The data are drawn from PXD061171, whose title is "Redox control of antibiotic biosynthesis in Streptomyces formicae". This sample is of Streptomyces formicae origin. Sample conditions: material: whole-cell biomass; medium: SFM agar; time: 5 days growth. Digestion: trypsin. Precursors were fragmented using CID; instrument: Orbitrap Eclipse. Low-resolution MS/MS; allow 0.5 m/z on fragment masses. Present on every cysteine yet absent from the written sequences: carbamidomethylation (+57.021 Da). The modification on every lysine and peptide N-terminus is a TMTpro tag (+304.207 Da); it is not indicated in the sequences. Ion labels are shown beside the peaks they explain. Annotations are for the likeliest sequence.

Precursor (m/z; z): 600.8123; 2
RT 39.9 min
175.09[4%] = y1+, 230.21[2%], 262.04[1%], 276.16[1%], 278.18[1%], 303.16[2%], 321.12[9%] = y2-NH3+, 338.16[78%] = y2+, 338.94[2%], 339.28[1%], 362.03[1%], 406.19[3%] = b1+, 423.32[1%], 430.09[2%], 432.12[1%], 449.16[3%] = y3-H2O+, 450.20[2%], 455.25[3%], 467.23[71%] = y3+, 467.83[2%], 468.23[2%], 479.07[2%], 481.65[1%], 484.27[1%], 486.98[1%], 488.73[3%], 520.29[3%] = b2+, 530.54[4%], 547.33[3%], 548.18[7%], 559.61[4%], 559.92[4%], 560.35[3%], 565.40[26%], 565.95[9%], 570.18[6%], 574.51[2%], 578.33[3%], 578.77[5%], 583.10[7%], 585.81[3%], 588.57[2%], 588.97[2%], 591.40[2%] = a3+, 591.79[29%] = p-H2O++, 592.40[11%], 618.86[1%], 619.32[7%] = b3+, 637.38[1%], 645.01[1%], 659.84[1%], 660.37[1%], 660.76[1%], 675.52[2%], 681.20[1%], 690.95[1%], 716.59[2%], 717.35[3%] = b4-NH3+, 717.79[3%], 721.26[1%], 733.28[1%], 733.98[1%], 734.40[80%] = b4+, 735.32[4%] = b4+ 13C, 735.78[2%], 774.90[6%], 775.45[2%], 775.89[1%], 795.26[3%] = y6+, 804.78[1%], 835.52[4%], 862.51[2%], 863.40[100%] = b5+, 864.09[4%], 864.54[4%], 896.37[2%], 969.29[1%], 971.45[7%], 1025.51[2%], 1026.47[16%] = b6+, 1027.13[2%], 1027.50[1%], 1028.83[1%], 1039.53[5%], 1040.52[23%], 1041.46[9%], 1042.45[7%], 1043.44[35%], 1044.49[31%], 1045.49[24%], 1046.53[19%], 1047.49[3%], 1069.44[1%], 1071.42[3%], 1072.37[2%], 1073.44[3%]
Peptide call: TNVDEYR
How sure: 0.99
Chemical formula: C45[13C]7H82N12[15N]2O18
Monoisotopic mass: 1199.6107 Da
Cleavages seen: 6 of 6
Protein match: DNA gyrase subunit A (gyrA, A0A291QC50)
Species: Streptomyces formicae
Neutral mass: 1199.610 Da